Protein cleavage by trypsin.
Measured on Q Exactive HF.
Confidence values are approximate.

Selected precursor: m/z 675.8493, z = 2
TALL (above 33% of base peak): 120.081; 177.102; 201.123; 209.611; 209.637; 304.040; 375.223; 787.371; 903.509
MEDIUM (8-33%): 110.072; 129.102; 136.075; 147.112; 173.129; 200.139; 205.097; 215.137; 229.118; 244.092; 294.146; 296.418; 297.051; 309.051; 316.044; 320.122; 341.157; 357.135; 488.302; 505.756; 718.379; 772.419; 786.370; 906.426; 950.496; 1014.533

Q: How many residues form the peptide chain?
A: The peptide has 12 residues.

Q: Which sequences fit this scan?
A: GFDQSTNLILDK (99%)

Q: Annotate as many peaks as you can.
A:
120.081,imm. F
129.102,y1-H2O
147.112,y1
177.102,a2
205.097,b2
320.122,b3
375.223,y3
488.302,y4
903.509,y8
1014.533,y9-NH3

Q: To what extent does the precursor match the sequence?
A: The deviation from the calculated m/z of 675.8486 is +1.0 ppm.

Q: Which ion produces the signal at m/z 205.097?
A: The m/z 205.097 peak is b2, meaning the first 2 residues (GF), charge 1+.